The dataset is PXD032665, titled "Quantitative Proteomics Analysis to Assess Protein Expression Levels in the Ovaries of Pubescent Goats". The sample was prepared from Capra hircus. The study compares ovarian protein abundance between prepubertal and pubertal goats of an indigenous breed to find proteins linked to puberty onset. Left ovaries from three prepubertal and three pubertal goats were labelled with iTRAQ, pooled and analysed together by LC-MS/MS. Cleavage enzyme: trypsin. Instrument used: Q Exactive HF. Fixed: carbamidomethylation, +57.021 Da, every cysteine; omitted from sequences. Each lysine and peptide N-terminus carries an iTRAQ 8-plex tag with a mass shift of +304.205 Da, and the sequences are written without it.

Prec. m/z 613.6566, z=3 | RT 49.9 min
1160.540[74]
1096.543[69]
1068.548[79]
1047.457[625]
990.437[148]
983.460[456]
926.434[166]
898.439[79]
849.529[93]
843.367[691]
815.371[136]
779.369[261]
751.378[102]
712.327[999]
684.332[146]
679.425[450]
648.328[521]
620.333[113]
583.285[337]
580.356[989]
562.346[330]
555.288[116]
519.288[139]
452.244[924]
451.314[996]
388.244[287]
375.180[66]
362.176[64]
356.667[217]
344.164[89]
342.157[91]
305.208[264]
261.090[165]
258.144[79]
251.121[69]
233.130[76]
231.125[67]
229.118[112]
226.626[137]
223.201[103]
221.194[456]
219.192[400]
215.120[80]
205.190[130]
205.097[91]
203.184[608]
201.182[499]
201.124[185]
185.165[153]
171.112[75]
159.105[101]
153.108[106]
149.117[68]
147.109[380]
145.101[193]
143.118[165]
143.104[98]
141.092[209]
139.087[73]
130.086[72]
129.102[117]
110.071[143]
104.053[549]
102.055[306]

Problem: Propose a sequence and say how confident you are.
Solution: M[+15.9949]MEMFGLVEK, probability 98%

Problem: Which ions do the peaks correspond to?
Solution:
451.314  y1
580.356  y2
679.425  y3
849.529  y5
452.244  b1
583.285  b2
712.327  b3
843.367  b4
990.437  b5
1047.457  b6
1160.540  b7
562.346  y2-H2O
388.244  y4-NH3++
620.333  y8-NH3++
519.288  b2-CH4SO
648.328  b3-CH4SO
779.369  b4-CH4SO
926.434  b5-CH4SO
983.460  b6-CH4SO
1096.543  b7-CH4SO
555.288  a2
684.332  a3
815.371  a4
143.118  internal-GL-CO
171.112  internal-GL
201.124  internal-VE-CO
205.097  internal-FG
229.118  internal-VE
261.090  internal-ME
102.055  E immonium
104.053  M immonium

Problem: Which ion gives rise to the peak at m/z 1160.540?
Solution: m/z 1160.540 corresponds to b7, i.e. the first 7 residues (MMEMFGL), charge 1+.

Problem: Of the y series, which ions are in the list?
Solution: y1, y2, y3 and y5.